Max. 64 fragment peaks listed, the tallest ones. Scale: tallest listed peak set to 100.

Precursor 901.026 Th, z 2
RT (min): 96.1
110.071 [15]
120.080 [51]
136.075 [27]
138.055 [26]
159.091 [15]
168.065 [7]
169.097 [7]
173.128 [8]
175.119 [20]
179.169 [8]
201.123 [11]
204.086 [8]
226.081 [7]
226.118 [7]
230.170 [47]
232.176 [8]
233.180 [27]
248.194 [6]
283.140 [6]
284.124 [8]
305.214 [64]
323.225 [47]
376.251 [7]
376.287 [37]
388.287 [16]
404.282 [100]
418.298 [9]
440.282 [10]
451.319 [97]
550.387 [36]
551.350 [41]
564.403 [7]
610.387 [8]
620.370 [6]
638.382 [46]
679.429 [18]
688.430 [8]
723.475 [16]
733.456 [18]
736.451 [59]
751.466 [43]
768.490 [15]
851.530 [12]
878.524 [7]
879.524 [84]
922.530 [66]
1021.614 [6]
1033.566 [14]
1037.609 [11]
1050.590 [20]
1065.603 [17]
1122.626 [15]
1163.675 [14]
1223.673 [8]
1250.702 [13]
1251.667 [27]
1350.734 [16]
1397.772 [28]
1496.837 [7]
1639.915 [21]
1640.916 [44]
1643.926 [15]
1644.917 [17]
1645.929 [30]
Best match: [TMTpro]-VFSLQWGEVK[TMTpro] - firm
PTMs: a TMTpro tag on the N-terminus and a TMTpro tag on K10
Elemental formula: C73[13C]14H135N15[15N]4O21
Matched intensity: 67%
Backbone bonds with an ion: 9 of 9
Protein: Complement factor I (CFI, P05156)
Organism: Homo sapiens
Observed mass: 1800.037 Da
Peak annotations:
mz,ion
451.319,y1 +K[TMTpro]
550.387,y2 +V
679.429,y3 +E
736.451,y4 +G
922.530,y5 +W
1050.590,y6 +Q
1163.675,y7 +L
1250.702,y8 +S
1397.772,y9 +F
404.282,b1 +[TMTpro]-V
551.350,b2 +F
638.382,b3 +S
751.466,b4 +L
879.524,b5 +Q
1065.603,b6 +W
1122.626,b7 +G
1251.667,b8 +E
1350.734,b9 +V
1033.566,y6-NH3
620.370,b3-H2O
733.456,b4-H2O
376.287,a1
610.387,a3
723.475,a4
851.530,a5
1037.609,a6
1223.673,a8
173.128,SL-CO internal
201.123,SL internal
120.080,immonium F
159.091,immonium W
305.214,cleaved tag

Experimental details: The analysed material came from Homo sapiens. The proteins underwent trypsin digestion. Fragmentation was carried out by HCD, with Orbitrap Exploris 480 as the instrument.